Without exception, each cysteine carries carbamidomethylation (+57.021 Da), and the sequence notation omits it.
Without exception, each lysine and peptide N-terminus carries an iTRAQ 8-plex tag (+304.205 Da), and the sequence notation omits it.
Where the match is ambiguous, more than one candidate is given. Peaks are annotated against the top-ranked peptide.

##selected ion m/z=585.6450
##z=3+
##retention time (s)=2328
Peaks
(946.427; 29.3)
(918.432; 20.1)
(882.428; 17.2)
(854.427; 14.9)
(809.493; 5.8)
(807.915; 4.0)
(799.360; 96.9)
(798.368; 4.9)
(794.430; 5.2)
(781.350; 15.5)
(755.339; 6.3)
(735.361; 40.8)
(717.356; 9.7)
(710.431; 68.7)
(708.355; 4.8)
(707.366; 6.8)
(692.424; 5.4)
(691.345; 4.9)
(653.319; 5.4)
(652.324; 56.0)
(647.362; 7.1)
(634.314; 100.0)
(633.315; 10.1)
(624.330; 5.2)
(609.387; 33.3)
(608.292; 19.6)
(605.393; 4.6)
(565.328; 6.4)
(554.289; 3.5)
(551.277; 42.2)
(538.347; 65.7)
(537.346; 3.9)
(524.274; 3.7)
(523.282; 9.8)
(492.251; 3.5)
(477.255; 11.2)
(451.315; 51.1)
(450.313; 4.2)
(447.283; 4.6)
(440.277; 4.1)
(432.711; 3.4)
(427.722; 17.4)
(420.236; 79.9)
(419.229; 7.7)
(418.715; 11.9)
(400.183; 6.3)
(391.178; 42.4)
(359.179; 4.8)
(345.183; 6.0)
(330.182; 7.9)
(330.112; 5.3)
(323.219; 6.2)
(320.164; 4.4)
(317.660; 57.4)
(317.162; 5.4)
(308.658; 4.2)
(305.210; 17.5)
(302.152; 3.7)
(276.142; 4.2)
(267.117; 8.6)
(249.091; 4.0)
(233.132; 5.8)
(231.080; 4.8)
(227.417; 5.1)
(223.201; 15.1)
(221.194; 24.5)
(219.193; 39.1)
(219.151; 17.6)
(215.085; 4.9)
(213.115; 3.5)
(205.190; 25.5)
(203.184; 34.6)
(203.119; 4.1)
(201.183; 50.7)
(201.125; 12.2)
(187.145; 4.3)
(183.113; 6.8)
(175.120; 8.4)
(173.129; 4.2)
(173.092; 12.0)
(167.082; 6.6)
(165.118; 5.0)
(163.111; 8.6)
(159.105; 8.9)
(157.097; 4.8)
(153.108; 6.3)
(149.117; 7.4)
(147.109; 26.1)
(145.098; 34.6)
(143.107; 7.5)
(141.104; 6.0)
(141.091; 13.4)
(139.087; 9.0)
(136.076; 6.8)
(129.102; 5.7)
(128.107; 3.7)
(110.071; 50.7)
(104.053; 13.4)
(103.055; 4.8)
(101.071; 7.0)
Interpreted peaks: y1 451.315 | y2 538.347 | y3 609.387 | y4 710.431 | y5 809.493 | b1 420.236 | b2 551.277 | b3 652.324 | b4 799.360 | b5 946.427 | y4-H2O 692.424 | b3-H2O 634.314 | b4-CH4SO 735.361 | b4-H2O 781.350 | b5-CH4SO 882.428 | a2 523.282 | a3 624.330 | a5 918.432 | internal-TA 173.092 | internal-TM(ox)-H2O 231.080 | internal-TM(ox) 249.091 | internal-FVTA 419.229 | imm. M 104.053 | whole tag 305.210
Sequence: DMTM(ox)FVTASK
How sure: 99%
Calculated monoisotopic mass: 1753.9204 Da
Error: -4.1 ppm
Measured neutral mass: 1753.913 Da

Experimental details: The sample originates from Capra hircus. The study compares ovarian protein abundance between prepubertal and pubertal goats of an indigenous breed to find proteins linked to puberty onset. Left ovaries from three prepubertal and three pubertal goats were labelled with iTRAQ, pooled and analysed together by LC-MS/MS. Sample conditions: strain: Anhui white goat; material: ovary; itraq mix: prepubertal and pubertal ovaries. The digesting enzyme was trypsin. Which instrument? Q Exactive HF.